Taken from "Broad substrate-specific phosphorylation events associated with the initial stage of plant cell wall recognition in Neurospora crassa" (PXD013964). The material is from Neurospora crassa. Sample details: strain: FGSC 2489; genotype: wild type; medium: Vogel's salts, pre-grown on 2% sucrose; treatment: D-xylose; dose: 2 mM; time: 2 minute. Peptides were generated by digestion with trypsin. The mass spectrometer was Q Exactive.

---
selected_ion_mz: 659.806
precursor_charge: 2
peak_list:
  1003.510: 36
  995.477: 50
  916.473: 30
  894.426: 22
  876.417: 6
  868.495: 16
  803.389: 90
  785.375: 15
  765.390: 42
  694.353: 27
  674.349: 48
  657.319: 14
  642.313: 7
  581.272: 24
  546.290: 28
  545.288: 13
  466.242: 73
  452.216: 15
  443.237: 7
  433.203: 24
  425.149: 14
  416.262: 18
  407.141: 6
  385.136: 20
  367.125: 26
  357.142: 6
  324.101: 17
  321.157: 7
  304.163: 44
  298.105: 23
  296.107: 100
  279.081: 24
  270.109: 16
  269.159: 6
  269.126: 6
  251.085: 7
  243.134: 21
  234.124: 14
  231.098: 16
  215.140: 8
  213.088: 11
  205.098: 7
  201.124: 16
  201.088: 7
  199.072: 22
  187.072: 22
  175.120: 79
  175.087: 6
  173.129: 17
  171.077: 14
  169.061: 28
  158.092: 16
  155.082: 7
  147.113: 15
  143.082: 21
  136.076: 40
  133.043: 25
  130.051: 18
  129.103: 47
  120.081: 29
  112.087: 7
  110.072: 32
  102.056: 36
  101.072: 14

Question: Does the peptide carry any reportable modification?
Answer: No, none to report.

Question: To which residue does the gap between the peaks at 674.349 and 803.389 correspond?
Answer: The residue mass of glutamate (E) is 129.043, which matches the gap of 129.040.

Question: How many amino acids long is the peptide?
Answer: 11 residues.

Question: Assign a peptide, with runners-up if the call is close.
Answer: EGESLEQLEER, probability 90%

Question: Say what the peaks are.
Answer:
101.072: imm Q
102.056: a1
112.087: imm R-NH3
158.092: y1-NH3
169.061: b2-H2O
175.120: y1
187.072: b2
298.105: b3-H2O
304.163: y2
385.136: b4-H2O
433.203: y3
546.290: y4
657.319: y5-NH3
674.349: y5
785.375: y6-H2O
803.389: y6
916.473: y7
1003.510: y8

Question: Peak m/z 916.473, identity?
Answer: The peak at m/z 916.473 is y7: the last 7 residues (LEQLEER), charge 1+.

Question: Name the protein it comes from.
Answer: Phosphoribosylglycinamide formyltransferase (ad-9, Q7SD96), residues 193 to 203.

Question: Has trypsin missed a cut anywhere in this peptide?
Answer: Zero missed sites.